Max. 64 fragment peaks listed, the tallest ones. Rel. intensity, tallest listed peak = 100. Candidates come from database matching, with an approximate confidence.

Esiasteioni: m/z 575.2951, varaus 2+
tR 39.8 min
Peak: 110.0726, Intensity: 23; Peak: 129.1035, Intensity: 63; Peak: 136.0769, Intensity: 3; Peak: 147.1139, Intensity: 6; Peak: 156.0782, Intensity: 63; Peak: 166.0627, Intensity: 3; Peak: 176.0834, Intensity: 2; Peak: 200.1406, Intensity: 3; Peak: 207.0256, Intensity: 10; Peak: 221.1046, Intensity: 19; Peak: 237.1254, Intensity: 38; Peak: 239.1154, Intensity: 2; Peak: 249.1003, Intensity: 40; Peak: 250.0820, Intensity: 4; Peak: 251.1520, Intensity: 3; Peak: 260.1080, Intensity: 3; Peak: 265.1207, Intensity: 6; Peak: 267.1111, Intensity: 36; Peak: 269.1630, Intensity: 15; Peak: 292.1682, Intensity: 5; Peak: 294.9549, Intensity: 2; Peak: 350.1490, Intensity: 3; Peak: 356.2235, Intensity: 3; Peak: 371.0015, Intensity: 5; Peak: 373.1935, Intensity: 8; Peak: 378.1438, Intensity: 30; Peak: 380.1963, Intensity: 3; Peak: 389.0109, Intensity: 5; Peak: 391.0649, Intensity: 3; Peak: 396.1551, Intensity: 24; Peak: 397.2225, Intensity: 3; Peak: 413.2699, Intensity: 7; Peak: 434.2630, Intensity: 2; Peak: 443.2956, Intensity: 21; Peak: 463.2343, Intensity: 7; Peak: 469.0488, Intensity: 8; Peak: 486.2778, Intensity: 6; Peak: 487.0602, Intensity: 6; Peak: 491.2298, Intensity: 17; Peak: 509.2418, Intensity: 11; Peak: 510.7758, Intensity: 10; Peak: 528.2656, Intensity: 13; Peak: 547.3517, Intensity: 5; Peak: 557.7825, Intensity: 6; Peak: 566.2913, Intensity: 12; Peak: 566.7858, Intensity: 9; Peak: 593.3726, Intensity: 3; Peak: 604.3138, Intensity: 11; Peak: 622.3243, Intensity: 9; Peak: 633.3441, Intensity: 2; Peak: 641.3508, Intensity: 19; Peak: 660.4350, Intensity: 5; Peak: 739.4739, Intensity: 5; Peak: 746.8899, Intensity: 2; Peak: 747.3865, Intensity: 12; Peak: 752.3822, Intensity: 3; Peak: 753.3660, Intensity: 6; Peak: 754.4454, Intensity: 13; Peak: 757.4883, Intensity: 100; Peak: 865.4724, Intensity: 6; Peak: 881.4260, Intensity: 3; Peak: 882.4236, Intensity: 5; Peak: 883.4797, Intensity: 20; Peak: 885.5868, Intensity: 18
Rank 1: EHEILMQLH
How sure: confident
Close rivals: nothing close
Modifications: none
Elemental formula: C50H80N14O15S
Calculated monoisotopic mass: 1148.5648 Da
Protein match: Translin-associated factor X-interacting protein 1 (TSNAXIP1, Q2TAA8)
Position in protein: 288-296
Neutral mass: 1148.576 Da
Order not shown by the fragments: none
Fragment ions:
- 110.0726: imm(H)
- 156.0782: y1
- 239.1154: a2
- 249.1003: b2-H2O
- 251.1520: y2-H2O
- 260.1080: internal MQ
- 267.1111: b2
- 269.1630: y2
- 356.2235: internal EIL
- 373.1935: internal LMQ
- 378.1438: b3-H2O
- 380.1963: y3-NH3
- 396.1551: b3
- 397.2225: y3
- 486.2778: internal ILMQ
- 491.2298: b4-H2O
- 509.2418: b4
- 510.7758: y8++
- 528.2656: y4
- 566.2913: precursor-H2O++
- 566.7858: precursor-NH3++
- 604.3138: b5-H2O
- 622.3243: b5
- 641.3508: y5
- 753.3660: b6
- 865.4724: y7-H2O
- 881.4260: b7
- 883.4797: y7

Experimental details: The sample originates from Homo sapiens. Ion dissociation was performed by HCD.